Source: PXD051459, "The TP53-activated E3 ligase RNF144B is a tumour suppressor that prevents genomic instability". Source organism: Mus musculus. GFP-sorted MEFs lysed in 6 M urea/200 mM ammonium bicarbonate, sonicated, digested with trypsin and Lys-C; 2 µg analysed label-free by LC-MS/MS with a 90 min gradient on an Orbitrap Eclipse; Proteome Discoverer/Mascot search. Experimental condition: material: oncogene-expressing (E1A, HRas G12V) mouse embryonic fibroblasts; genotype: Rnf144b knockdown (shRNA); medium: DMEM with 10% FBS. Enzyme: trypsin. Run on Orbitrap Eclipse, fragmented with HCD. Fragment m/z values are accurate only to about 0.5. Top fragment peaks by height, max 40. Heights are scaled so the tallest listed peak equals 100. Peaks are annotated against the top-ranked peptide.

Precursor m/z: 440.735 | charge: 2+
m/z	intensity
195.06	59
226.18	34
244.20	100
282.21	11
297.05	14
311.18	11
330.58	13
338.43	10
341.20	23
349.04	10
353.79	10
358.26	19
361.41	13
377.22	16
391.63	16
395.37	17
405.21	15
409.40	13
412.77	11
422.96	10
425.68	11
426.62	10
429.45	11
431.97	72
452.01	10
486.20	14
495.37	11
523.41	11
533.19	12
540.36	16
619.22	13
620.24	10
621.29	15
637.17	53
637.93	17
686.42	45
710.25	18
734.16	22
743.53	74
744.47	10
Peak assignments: 195.06 is b(2) | 226.18 is y(2)-H2O | 244.20 is y(2) | 282.21 is b(3) | 341.20 is y(3)-NH3 | 358.26 is y(3) | 377.22 is b(4)-H2O | 395.37 is b(4) | 429.45 is y(4) | 431.97 is precursor-H2O^2+ | 486.20 is y(5) | 523.41 is b(6) | 637.17 is b(7) | 686.42 is y(7) | 743.53 is y(8) | 744.47 is y(8) isotope
Top hit: HGSLGANPK 99%
Elemental formula: C37H61N13O12
Monoisotopic mass: 879.4563 Da
Matched intensity: 64%
Species: Mus musculus
Stretches of unproven order: P8-K9